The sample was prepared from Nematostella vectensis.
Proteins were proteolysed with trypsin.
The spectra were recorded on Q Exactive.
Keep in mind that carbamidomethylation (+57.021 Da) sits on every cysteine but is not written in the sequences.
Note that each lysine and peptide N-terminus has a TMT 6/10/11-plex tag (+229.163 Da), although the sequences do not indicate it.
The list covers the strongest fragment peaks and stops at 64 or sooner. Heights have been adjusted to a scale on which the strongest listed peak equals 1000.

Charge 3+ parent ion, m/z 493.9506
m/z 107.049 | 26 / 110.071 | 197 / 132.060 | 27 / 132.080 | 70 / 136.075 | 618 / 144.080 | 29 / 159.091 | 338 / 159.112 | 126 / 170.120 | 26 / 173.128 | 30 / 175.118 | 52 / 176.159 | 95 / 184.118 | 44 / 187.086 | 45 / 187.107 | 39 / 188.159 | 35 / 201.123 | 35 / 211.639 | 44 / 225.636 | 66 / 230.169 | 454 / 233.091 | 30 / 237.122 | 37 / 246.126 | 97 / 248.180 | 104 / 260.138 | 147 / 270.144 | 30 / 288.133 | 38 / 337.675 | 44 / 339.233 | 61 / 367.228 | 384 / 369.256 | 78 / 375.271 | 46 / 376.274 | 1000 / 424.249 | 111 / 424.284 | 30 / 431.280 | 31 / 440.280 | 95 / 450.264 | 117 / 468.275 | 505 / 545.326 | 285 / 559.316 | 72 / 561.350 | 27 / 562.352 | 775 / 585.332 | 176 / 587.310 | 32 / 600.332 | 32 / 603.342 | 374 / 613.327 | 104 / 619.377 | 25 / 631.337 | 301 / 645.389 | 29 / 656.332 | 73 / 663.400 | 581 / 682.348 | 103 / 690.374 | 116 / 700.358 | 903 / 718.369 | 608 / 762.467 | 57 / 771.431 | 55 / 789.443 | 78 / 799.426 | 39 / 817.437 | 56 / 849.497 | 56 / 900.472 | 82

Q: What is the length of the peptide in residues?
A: It contains 8 residues.

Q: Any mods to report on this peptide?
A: Modifications to report: none.

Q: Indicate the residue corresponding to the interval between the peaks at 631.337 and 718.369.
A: The peaks are 87.032 apart, matching serine (S) with residue mass 87.032.

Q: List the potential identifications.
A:
  HTYSVTWK (0.99)

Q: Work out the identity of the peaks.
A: 110.071 [immonium H], 136.075 [immonium Y], 159.091 [immonium W], 159.112 [internal-SV-CO], 173.128 [internal-VT-CO], 184.118 [b1²⁺], 187.107 [internal-SV], 201.123 [internal-VT], 225.636 [b2-H2O²⁺], 230.169 [tag ion], 260.138 [internal-TW-CO], 288.133 [internal-TW], 339.233 [a1], 367.228 [b1], 376.274 [y1], 440.280 [a2], 450.264 [b2-H2O], 468.275 [b2], 545.326 [y2-NH3], 562.352 [y2], 603.342 [a3], 613.327 [b3-H2O], 631.337 [b3], 645.389 [y3-H2O], 663.400 [y3], 690.374 [a4], 700.358 [b4-H2O], 718.369 [b4], 762.467 [y4], 789.443 [a5], 799.426 [b5-H2O], 817.437 [b5], 849.497 [y5], 900.472 [b6-H2O]

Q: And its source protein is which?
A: Transmembrane 9 superfamily member (NEMVEDRAFT_v1g89916, A7RQA7), residues 27 to 34.

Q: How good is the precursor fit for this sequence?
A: The deviation from the calculated m/z of 493.9502 is +0.8 ppm.